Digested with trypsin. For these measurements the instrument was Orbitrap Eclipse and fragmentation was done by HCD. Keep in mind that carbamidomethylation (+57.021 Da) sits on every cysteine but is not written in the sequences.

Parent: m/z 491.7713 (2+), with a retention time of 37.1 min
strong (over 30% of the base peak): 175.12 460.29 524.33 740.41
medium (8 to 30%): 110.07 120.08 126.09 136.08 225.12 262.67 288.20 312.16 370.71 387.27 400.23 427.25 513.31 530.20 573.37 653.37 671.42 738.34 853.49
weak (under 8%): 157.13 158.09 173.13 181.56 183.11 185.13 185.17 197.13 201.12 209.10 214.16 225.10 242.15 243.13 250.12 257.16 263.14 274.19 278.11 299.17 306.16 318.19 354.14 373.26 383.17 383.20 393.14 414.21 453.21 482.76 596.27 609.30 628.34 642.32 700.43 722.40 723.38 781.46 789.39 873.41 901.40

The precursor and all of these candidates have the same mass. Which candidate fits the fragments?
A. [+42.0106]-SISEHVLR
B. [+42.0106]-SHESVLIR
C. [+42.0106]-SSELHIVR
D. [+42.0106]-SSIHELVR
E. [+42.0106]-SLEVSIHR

Candidate A. Matched b and y ions per candidate: 12 for A, 4 for B, 8 for C, 7 for D and 6 for E.

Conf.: 90%
Fragment ions: [(175.12, "y1"), (288.20, "y2"), (387.27, "y3"), (524.33, "y4"), (262.67, "y4 2+"), (653.37, "y5"), (740.41, "y6"), (370.71, "y6 2+"), (853.49, "y7"), (427.25, "y7 2+"), (243.13, "b2"), (596.27, "b5"), (158.09, "y1-NH3"), (318.19, "y5-H2O 2+"), (722.40, "y6-H2O"), (723.38, "y6-NH3"), (225.12, "b2-H2O"), (312.16, "b3-H2O"), (482.76, "precursor-H2O 2+"), (173.13, "internal IS-CO"), (183.11, "internal IS-H2O"), (201.12, "internal IS"), (354.14, "internal SEH"), (453.21, "internal SEHV"), (110.07, "imm H")]